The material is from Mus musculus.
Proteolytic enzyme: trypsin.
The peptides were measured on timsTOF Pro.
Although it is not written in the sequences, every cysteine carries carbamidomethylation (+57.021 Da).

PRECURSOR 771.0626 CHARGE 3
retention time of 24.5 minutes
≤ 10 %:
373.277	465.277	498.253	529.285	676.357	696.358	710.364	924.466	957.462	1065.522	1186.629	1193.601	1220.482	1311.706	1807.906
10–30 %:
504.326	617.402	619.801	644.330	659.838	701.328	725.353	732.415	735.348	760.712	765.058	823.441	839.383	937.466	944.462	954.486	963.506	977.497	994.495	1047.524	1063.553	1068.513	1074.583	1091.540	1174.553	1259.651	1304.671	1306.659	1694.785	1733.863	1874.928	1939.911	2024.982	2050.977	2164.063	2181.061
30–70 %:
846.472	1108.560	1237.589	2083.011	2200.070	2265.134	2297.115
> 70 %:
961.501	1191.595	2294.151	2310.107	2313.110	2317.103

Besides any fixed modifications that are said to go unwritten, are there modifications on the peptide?
Yes, modified as follows: formylation on T11.

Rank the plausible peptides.
IITHPNFNGNT(+27.99)LDNDIMLIK
Posterior probability: 0.90

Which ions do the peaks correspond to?
373.277 y_3; 504.326 y_4; 617.402 y_5; 846.472 y_7; 961.501 y_8; 1074.583 y_9; 465.277 b_4; 823.441 b_7; 994.495 b_9; 1108.560 b_10; 1237.589 b_11; 1694.785 b_15; 944.462 y_8-17; 529.285 y_9-17^2; 2181.061 y_19-17; 977.497 b_9-17; 1091.540 b_10-17; 839.383 b_15-17^2; 765.058 parent-18^3

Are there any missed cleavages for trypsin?
Missed sites: 0.

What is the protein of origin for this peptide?
Trypsin (P00761, Sus scrofa), residues 78 to 97.

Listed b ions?
b4, b7, b9, b10, b11 and b15.

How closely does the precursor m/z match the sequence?
theoretical_mz=771.0632; error=-0.8 ppm.